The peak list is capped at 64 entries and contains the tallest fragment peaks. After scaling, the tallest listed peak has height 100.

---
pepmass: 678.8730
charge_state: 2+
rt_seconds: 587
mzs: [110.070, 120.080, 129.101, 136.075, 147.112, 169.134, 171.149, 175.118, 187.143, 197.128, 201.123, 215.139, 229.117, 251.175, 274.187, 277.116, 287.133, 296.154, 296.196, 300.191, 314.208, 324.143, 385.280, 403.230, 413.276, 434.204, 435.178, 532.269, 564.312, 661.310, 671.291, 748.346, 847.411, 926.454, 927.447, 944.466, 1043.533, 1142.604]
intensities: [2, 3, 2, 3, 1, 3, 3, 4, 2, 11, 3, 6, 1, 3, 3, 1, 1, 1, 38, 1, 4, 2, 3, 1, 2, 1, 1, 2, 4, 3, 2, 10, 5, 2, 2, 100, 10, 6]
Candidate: LTVVPVSEEEVR (99%)
Chemical formula: C59H101N15O21
Calculated monoisotopic mass: 1355.7296 Da
Precursor mass error: +1.3 ppm
Matched intensity: 87%
Cleavages seen: 10 of 11
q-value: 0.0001
Residues the ladder does not order: L1-T2
Matched peaks:
y1 175.12
a2 187.14
b2-H2O 197.13
int TV 201.12
b2 215.14
int EV 229.12
y2 274.19
b3-H2O 296.20
int TVV 300.19
b3 314.21
a4 385.28
y3 403.23
b4 413.28
y4 532.27
y5 661.31
int PVSEEE 671.29
y6 748.35
y7 847.41
y8-H2O 926.45
y8-NH3 927.45
y8 944.47
y9 1043.53
y10 1142.60

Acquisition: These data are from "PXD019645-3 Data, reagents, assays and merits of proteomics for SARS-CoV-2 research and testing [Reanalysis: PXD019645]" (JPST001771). Sample conditions: material: cells. The proteins underwent trypsin digestion. Spectrometer: Orbitrap Fusion Lumos.